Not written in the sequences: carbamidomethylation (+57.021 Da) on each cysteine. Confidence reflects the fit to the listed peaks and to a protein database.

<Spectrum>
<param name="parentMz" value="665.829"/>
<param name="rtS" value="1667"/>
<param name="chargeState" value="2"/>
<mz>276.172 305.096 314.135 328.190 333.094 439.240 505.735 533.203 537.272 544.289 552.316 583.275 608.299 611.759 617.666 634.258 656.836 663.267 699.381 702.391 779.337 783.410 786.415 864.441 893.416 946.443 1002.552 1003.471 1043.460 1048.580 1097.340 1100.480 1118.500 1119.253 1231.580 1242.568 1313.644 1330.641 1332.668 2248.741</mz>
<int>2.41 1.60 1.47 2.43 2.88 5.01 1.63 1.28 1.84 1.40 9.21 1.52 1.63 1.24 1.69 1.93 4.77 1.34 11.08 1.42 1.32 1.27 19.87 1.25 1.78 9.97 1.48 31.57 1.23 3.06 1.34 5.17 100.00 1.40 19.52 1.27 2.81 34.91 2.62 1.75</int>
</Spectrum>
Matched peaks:
mz,ion
276.172,y(2)+
552.316,y(4)+
699.381,y(5)+
786.415,y(6)+
946.443,y(7)+
1003.471,y(8)+
1118.500,y(9)+
1231.580,y(10)+
328.190,b(3)+
779.337,b(7)+
1100.480,y(9)-H2O+
1330.641,prec+
Sequence: VIDGCSFLYTR
Match confidence: confident
Alternatives: nothing close
Molecular formula: C59H91N15O18S | Intensity explained: 82% | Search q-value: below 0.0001 | Observed mass: 1329.643 Da | Order taken from the database: L8-Y9, T10-R11

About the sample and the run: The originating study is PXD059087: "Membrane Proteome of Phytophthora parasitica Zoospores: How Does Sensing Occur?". The material is from Phytophthora nicotianae. Sample conditions: material: zoospore flagella membrane fraction; time: zoospore stage; medium: V8 liquid medium, then 2% water agar for 7 days, zoospores released in water; extract: membrane-enriched (Mem-PER), SDS-PAGE gel band in-gel tryptic digest. Digestion was done with trypsin. Spectrometer: timsTOF Pro.